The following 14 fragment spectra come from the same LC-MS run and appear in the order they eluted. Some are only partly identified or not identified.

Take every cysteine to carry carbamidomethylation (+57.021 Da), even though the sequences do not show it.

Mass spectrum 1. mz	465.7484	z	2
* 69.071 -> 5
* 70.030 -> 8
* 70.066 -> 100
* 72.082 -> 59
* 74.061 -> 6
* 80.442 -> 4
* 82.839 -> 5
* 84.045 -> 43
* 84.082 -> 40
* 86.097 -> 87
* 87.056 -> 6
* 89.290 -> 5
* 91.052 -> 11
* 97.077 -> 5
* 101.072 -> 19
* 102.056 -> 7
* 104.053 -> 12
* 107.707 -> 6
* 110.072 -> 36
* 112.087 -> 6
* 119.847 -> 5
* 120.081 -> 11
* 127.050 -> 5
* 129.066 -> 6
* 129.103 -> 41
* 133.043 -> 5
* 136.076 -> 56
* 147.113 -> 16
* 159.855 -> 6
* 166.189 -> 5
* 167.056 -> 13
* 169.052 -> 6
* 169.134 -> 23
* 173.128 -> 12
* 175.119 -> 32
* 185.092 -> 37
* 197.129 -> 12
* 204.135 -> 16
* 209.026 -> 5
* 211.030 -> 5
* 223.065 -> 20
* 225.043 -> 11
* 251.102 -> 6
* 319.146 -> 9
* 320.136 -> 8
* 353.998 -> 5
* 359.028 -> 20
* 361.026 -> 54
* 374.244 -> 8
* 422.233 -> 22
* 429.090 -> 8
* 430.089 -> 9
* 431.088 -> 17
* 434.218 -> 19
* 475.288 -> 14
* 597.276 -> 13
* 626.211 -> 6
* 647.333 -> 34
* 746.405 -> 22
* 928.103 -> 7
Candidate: SPVGDTGLGK - firm
Identified fragments:
- y1, 147.113
- y2, 204.135
- y4, 374.244
- y5, 475.288
- y7, 647.333
- y8, 746.405
- y9++, 422.233
- b2, 185.092
- y1-H2O, 129.103
- P immonium, 70.066
- V immonium, 72.082
- T immonium, 74.061
- K-NH3 immonium, 84.082
- L/I immonium, 86.097

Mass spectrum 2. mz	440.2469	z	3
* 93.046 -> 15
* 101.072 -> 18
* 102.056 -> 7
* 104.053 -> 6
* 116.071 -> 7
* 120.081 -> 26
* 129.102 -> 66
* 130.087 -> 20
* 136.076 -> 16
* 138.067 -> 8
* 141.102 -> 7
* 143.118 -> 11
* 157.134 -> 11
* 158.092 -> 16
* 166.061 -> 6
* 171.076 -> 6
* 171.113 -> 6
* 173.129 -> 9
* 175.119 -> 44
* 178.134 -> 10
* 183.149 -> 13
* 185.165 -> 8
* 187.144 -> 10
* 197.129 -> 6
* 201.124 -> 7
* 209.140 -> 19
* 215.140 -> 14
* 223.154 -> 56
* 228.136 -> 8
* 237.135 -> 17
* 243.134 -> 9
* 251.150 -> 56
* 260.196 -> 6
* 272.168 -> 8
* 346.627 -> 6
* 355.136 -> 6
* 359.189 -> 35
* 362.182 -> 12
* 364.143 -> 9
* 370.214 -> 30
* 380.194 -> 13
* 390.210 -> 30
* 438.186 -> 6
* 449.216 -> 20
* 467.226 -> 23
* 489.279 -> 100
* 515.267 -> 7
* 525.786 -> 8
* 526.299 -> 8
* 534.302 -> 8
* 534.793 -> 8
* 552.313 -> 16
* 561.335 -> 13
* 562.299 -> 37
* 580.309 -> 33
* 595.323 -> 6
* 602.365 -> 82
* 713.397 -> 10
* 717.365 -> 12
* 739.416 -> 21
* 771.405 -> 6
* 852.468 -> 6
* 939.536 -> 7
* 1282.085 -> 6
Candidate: HLESIHIVQSR - firm
Identified fragments:
- y1, 175.119
- y3, 390.210
- y4, 489.279
- y5, 602.365
- y6, 739.416
- y6++, 370.214
- y8, 939.536
- y9++, 534.793
- b2, 251.150
- b3, 380.194
- b4, 467.226
- b5, 580.309
- b6, 717.365
- b6++, 359.189
- y1-NH3, 158.092
- y9-H2O++, 525.786
- b3-H2O, 362.182
- b4-H2O, 449.216
- b5-H2O, 562.299
- a2, 223.154
- a5, 552.313
- internal-SI-CO, 173.129
- internal-SI, 201.124
- internal-LE-CO, 215.140
- internal-VQ, 228.136
- internal-LE, 243.134
- Q immonium, 101.072
- E immonium, 102.056

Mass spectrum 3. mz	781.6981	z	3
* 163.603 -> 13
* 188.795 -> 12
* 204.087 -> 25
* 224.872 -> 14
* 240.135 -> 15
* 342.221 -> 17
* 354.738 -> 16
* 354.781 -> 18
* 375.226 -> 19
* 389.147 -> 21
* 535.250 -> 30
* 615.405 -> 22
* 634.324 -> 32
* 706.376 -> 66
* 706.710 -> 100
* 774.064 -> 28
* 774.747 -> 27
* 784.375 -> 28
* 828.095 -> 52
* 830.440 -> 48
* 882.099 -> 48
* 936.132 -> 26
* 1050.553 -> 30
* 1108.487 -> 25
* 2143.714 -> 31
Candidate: KETASQHEGTEGEEPVVCLDK - tentative
Identified fragments:
- y3, 375.226
- y4, 535.250
- y5, 634.324
- y7, 830.440
- b2-H2O, 240.135

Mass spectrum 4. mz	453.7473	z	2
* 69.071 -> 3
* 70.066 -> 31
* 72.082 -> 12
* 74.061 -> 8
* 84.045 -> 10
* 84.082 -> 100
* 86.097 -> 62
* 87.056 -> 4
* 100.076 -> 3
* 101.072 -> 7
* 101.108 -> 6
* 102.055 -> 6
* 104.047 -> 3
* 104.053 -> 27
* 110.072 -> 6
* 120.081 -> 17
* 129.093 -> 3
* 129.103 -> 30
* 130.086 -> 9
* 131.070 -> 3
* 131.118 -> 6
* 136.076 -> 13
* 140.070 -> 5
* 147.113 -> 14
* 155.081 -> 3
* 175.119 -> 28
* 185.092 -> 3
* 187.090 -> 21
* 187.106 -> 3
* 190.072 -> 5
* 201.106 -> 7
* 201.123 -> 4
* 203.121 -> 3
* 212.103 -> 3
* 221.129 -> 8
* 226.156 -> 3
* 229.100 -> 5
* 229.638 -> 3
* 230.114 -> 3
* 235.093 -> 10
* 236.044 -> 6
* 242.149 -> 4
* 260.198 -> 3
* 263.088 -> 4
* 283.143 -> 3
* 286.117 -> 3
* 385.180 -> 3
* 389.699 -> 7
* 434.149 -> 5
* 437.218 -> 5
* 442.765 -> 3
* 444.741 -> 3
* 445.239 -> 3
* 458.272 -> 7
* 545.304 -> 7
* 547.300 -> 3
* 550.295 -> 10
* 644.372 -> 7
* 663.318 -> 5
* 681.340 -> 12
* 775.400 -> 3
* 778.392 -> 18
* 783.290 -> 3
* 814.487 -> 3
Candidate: KPMLFDR - firm
Identified fragments:
- y1, 175.119
- y3, 437.218
- y4, 550.295
- y5, 681.340
- y6, 778.392
- y6++, 389.699
- b2, 226.156
- a1, 101.108
- prec-H2O++, 444.741
- prec-NH3++, 445.239
- P immonium, 70.066
- K-NH3 immonium, 84.082
- L/I immonium, 86.097
- M immonium, 104.053
- F immonium, 120.081

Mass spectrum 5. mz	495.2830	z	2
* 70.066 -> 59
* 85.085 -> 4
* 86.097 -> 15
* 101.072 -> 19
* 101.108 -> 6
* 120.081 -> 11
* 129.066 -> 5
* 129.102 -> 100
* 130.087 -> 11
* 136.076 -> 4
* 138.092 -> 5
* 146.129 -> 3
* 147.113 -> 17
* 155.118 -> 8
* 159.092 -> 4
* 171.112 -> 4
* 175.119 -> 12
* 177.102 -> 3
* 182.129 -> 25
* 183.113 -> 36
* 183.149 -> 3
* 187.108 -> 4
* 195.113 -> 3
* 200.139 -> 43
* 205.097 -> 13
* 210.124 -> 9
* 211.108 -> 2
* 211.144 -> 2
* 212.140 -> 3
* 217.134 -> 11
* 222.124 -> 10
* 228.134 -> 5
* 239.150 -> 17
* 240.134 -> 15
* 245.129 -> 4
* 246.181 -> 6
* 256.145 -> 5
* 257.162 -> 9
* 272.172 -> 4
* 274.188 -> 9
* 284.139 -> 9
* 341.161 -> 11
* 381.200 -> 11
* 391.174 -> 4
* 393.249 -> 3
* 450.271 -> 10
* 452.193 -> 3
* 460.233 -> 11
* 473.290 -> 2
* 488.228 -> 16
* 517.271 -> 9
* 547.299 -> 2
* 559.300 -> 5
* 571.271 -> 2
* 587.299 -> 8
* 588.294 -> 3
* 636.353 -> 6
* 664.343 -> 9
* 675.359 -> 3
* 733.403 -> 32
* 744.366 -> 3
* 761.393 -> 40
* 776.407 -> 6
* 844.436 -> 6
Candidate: KQPWGFVK - firm
Identified fragments:
- y1, 147.113
- y2, 246.181
- y3, 393.249
- y4, 450.271
- y5, 636.353
- y6, 733.403
- b2, 257.162
- y1-H2O, 129.102
- y1-NH3, 130.087
- y7-NH3, 844.436
- b2-H2O, 239.150
- b2-NH3, 240.134
- a1, 101.108
- internal-PWG, 341.161
- internal-WGF, 391.174
- internal-PWGF, 488.228
- internal-PWGFV, 587.299
- P immonium, 70.066
- Q immonium, 101.072
- F immonium, 120.081
- W immonium, 159.092

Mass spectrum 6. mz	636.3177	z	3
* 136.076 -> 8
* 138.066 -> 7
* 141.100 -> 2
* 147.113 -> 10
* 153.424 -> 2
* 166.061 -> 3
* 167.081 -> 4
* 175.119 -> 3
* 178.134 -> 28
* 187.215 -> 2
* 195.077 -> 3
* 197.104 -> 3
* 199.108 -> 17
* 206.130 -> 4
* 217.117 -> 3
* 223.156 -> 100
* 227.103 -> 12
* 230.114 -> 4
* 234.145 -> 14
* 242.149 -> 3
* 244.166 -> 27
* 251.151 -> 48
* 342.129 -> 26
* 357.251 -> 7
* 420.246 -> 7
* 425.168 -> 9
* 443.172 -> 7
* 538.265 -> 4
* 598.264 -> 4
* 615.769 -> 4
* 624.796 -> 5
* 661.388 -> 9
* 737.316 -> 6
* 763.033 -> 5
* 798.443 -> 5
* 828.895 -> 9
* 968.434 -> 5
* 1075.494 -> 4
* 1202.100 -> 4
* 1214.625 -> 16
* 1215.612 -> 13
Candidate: HIPEDTPDGFHLQSVSK - good
Identified fragments:
- y1, 147.113
- y2, 234.145
- y4, 420.246
- y6, 661.388
- y7, 798.443
- y11, 1214.625
- y15++, 828.895
- b2, 251.151
- y2-NH3, 217.117
- a2, 223.156
- internal-TP, 199.108
- internal-PE, 227.103
- internal-LQ, 242.149
- internal-PED, 342.129

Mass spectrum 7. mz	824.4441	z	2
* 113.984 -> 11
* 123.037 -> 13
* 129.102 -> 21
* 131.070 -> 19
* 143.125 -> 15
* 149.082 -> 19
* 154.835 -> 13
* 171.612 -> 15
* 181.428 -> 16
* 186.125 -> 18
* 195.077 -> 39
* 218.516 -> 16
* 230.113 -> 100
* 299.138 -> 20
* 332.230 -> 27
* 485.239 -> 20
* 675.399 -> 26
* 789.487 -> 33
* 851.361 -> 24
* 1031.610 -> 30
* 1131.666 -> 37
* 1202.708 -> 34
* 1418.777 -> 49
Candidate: TQSEATLEIETLGKK - good
Identified fragments:
- y3, 332.230
- y6, 675.399
- y10, 1131.666
- y11, 1202.708
- y13, 1418.777
- b2, 230.113
- y1-H2O, 129.102
- b3-H2O, 299.138
- internal-GK, 186.125

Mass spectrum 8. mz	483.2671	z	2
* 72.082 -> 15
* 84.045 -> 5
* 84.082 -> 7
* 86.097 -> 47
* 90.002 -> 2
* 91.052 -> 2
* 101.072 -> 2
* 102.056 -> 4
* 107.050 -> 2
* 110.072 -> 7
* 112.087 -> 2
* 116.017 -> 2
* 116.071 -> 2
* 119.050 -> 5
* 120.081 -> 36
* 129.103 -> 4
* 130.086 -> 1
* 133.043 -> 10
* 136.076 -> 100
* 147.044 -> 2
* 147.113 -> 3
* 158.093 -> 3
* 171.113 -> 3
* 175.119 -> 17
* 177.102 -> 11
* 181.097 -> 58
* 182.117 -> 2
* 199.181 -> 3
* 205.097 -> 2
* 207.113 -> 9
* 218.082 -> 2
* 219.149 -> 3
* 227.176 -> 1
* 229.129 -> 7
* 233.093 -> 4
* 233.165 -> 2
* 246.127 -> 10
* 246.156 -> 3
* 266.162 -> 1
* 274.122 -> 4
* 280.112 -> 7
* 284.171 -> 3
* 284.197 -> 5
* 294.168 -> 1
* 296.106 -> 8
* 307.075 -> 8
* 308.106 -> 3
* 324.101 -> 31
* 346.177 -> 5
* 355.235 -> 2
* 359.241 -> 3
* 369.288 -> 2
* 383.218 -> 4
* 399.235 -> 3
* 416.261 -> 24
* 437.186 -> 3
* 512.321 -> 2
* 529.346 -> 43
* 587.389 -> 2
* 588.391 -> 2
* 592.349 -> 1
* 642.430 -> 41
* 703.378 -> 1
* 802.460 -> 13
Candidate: YCILGLAR - firm
Identified fragments:
- y1, 175.119
- y2, 246.156
- y3, 359.241
- y4, 416.261
- y5, 529.346
- y6, 642.430
- y7, 802.460
- b2, 324.101
- b3, 437.186
- y1-NH3, 158.093
- y2-NH3, 229.129
- y4-NH3, 399.235
- y5-NH3, 512.321
- a2, 296.106
- internal-LG, 171.113
- internal-IL-CO, 199.181
- internal-IL, 227.176
- internal-CI-CO, 246.127
- internal-CI, 274.122
- internal-ILG, 284.197
- internal-LGLA, 355.235
- L/I immonium, 86.097
- R-NH3 immonium, 112.087
- C(cam) immonium, 133.043
- Y immonium, 136.076

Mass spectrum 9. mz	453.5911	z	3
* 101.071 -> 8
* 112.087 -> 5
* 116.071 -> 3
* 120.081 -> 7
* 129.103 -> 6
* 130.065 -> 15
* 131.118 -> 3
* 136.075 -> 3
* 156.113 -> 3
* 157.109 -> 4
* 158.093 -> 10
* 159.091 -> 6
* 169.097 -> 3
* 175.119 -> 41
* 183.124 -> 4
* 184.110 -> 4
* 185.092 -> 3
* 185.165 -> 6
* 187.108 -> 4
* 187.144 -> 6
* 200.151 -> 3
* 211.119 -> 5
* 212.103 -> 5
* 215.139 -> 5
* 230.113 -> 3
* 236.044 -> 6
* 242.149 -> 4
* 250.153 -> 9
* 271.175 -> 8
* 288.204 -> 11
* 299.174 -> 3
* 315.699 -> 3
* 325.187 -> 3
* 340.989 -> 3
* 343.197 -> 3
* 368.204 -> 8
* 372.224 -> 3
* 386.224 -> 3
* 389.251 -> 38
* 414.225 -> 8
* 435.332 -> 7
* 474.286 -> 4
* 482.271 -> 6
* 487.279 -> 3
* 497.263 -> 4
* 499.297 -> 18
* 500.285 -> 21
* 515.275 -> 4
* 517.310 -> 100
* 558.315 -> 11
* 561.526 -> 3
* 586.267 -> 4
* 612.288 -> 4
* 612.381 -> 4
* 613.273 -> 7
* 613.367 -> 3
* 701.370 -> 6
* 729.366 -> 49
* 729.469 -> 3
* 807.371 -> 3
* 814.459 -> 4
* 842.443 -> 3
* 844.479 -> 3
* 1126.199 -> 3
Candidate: RAWTDVIQTLR - firm
Identified fragments:
- y1, 175.119
- y2, 288.204
- y3, 389.251
- y4, 517.310
- y5++, 315.699
- y6, 729.469
- y7, 844.479
- b3, 414.225
- b4, 515.275
- b6, 729.366
- b7, 842.443
- y1-H2O, 157.109
- y1-NH3, 158.093
- y2-NH3, 271.175
- y3-NH3, 372.224
- y4-H2O, 499.297
- y4-NH3, 500.285
- y4-H2O++, 250.153
- y5-H2O, 612.381
- y5-NH3, 613.367
- b2-NH3, 211.119
- b4-H2O, 497.263
- b5-H2O, 612.288
- b5-NH3, 613.273
- a2, 200.151
- a3, 386.224
- a4, 487.279
- a6, 701.370
- a7, 814.459
- internal-TL-CO, 187.144
- internal-QT-H2O, 212.103
- internal-TL, 215.139
- internal-QT, 230.113
- internal-IQ, 242.149
- internal-IQT-H2O, 325.187
- internal-IQT, 343.197
- Q immonium, 101.071
- R-NH3 immonium, 112.087
- W immonium, 159.091

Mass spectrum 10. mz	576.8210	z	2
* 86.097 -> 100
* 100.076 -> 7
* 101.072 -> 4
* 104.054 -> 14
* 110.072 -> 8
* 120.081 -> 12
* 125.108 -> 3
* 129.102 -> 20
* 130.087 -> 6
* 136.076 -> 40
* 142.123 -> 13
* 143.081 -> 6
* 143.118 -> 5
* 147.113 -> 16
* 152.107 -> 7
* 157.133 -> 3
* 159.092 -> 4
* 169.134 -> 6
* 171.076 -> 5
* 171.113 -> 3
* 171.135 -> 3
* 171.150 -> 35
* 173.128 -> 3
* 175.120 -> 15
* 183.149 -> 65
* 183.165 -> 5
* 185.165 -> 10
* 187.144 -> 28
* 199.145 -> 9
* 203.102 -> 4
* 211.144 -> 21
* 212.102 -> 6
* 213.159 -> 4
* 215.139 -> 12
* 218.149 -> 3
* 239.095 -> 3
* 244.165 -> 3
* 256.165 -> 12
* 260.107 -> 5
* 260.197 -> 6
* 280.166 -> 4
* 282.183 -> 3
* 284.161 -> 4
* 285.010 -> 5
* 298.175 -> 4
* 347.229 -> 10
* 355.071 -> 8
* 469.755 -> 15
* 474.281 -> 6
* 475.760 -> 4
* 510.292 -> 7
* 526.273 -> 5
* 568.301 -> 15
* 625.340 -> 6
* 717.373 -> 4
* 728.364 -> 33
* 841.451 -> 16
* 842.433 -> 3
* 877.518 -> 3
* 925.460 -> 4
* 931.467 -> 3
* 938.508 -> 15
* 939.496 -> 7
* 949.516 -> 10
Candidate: LTPISMYSLK - firm
Identified fragments:
- y1, 147.113
- y2, 260.197
- y3, 347.229
- y4, 510.292
- y6, 728.364
- y7, 841.451
- y8, 938.508
- y8++, 469.755
- b2, 215.139
- y1-H2O, 129.102
- y1-NH3, 130.087
- b6-H2O, 625.340
- a2, 187.144
- internal-PI-CO, 183.149
- internal-PI, 211.144
- internal-PIS-H2O, 280.166
- internal-PIS, 298.175
- L/I immonium, 86.097
- M immonium, 104.054
- Y immonium, 136.076

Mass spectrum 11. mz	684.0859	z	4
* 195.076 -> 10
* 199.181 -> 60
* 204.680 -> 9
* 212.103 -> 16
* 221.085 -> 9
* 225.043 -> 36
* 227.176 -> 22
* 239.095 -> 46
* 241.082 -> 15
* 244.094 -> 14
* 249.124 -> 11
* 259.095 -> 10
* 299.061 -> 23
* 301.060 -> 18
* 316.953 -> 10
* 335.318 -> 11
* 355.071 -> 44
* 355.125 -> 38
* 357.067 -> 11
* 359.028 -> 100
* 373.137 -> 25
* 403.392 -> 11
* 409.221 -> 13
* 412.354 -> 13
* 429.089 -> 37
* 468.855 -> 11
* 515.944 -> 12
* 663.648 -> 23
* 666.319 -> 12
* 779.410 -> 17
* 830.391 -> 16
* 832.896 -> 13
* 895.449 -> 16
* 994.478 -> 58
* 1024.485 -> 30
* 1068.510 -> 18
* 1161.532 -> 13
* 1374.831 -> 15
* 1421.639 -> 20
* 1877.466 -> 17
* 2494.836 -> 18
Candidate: IIEENFPNLKNEMHMNIQEAYR - good
Identified fragments:
- y3, 409.221
- y5, 666.319
- y6, 779.410
- y8, 1024.485
- y9, 1161.532
- y11, 1421.639
- y16++, 994.478
- b2, 227.176
- a2, 199.181
- internal-EEN-H2O, 355.125
- internal-EEN, 373.137

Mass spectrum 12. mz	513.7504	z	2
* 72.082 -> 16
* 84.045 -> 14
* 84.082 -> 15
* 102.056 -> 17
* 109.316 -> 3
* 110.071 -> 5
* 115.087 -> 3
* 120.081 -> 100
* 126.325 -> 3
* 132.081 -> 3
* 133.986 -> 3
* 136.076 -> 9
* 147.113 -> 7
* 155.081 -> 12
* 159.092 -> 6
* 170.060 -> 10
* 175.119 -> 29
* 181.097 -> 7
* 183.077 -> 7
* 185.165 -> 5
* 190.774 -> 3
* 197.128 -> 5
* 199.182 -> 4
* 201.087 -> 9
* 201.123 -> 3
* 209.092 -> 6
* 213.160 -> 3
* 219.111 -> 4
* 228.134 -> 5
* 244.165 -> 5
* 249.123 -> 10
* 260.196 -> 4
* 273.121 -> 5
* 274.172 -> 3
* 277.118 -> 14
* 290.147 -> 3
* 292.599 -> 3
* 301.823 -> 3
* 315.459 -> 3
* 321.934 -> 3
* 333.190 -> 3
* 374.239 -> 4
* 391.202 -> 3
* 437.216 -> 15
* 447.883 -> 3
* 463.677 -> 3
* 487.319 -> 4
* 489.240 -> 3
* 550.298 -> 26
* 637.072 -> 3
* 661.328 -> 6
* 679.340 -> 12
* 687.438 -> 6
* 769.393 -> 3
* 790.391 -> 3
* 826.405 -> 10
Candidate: EAFELFDR - firm
Identified fragments:
- y1, 175.119
- y2, 290.147
- y3, 437.216
- y4, 550.298
- y5, 679.340
- y6, 826.405
- b2, 201.087
- y2-NH3, 273.121
- y5-H2O, 661.328
- b2-H2O, 183.077
- a1, 102.056
- internal-AF, 219.111
- internal-FE-CO, 249.123
- internal-FE, 277.118
- E-H2O immonium, 84.045
- F immonium, 120.081

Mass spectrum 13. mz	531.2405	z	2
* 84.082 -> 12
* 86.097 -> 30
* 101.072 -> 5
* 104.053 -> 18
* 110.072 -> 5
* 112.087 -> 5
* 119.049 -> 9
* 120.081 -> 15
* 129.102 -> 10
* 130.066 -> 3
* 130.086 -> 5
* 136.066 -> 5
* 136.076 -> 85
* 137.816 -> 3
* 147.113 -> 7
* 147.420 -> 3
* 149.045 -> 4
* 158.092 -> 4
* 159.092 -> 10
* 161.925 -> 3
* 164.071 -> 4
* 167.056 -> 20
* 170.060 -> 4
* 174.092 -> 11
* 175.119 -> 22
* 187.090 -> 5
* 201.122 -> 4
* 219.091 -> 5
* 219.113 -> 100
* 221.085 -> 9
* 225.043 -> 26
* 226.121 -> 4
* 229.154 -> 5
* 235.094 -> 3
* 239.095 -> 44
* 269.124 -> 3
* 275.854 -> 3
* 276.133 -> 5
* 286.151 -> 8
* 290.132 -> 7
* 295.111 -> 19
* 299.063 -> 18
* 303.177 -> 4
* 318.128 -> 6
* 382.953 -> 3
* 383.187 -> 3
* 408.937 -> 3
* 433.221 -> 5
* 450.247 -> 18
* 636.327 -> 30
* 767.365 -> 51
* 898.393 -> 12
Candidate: YMMWFQR - firm
Identified fragments:
- y1, 175.119
- y2, 303.177
- y3, 450.247
- y4, 636.327
- y5, 767.365
- y6, 898.393
- b2, 295.111
- y1-NH3, 158.092
- y2-NH3, 286.151
- y3-NH3, 433.221
- internal-FQ, 276.133
- internal-MW-CO, 290.132
- internal-MW, 318.128
- Q immonium, 101.072
- M immonium, 104.053
- R-NH3 immonium, 112.087
- F immonium, 120.081
- Y immonium, 136.076
- W immonium, 159.092

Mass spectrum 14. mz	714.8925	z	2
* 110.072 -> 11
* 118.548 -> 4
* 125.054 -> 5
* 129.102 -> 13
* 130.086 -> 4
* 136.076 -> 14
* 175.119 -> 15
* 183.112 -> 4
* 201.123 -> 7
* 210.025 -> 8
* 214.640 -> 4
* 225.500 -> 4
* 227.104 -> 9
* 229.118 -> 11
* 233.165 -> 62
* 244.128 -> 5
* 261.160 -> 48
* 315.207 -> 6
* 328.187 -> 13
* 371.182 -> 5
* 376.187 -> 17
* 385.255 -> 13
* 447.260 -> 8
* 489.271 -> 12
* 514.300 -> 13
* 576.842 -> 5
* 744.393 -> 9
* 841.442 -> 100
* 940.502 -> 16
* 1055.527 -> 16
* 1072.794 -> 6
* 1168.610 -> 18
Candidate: LFLDVPTEEPLR - firm
Identified fragments:
- y1, 175.119
- y3, 385.255
- y4, 514.300
- y6, 744.393
- y7, 841.442
- y8, 940.502
- y9, 1055.527
- y10, 1168.610
- b2, 261.160
- b4, 489.271
- a2, 233.165
- internal-LD-CO, 201.123
- internal-EP, 227.104
- internal-LD, 229.118
- internal-LDV, 328.187
- internal-FLD, 376.187

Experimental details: organism=Mus musculus. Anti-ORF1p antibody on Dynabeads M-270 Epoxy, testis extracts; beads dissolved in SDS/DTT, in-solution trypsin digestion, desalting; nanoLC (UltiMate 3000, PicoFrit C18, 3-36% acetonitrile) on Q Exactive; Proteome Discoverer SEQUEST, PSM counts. Sample details: strain: C57BL/6; material: testis extract; genotype: Mael knockout; time: 3 months of age; treatment: anti-ORF1p immunoprecipitation; rnase treatment: none. enzyme=trypsin. Instrument = Q Exactive; fragmentation = HCD.